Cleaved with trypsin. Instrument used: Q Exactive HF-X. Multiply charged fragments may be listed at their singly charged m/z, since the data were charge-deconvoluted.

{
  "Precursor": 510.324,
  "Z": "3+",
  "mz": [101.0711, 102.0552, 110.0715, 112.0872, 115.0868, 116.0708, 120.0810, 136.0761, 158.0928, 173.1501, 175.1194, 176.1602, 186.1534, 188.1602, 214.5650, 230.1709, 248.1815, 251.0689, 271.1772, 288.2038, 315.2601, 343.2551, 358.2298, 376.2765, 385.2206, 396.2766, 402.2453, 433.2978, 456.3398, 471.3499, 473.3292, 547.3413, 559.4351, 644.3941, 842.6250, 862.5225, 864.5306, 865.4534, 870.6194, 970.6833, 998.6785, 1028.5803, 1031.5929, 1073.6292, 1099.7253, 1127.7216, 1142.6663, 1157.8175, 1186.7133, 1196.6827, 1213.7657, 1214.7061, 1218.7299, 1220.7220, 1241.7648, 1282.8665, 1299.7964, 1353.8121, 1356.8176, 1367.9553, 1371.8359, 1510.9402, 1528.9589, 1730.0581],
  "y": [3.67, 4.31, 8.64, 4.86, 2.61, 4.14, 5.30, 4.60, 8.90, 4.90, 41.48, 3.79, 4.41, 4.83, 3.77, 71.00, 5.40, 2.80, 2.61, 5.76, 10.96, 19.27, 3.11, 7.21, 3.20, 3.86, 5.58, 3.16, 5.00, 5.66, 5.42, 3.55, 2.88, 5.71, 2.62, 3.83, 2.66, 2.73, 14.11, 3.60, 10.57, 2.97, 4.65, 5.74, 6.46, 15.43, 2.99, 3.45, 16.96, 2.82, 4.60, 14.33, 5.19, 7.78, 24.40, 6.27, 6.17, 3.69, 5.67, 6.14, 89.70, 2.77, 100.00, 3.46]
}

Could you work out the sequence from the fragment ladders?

In neutral form, the 3+ precursor at m/z 510.324 has a mass of 1527.950 Da.

y series | from C-terminus | start H2O + H+ (19.018):
y1 175.1194: +156.1016 = R
y2 288.2038: +113.0844 = L/I
y3 402.2453: +114.0415 = N
y ion 1073.6292: +671.3839 = unidentified residues
y ion 1186.7133: +113.0841 = L/I
From: last y ion; to: whole peptide (MH+); difference: 342.24 = L/I with the terminal +229.16

The b ladder begins at 1.007 (a proton) and is read from the N-terminus:
b1 343.2551: +342.2478 = L/I with the terminal +229.16
b2 456.3398: +113.0847 = L/I
b4 870.6194: +414.2796 = possibly G + K(+229.16)
b5 998.6785: +128.0591 = Q
b6 1127.7216: +129.0431 = E
b7 1241.7648: +114.0432 = N
Going from the last b ion to the whole peptide (MH+ minus water): 269.18 = possibly L/I + R

Reading, N- to C-terminus: (tmt)-LL(414.2796 Da)QENLR (unresolved stretches are given as masses). I and L are not distinguished.

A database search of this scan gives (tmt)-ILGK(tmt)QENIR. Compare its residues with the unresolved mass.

414.2796 Da is GK(tmt), whose residues add up to 414.279.
Peptide mass: 1527.950 Da (calculated).

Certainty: high, 99%
What each peak is: 1528.9589 = prec+, 230.1709 = cleaved tag, 175.1194 = y1+, 1241.7648 = b7+, 343.2551 = b1+, 1186.7133 = y8+, 1127.7216 = b6+, 870.6194 = b4+, 315.2601 = a1+, 998.6785 = b5+, 158.0928 = y1-NH3+, 1099.7253 = a6+, 288.2038 = y2+, 1073.6292 = y7+, 402.2453 = y3+, 456.3398 = b2+, 112.0872 = immonium R-NH3, 1213.7657 = a7+, 102.0552 = immonium E, 101.0711 = immonium Q, 970.6833 = a5+, 385.2206 = y3-NH3+, 842.6250 = a4+, 271.1772 = y2-NH3+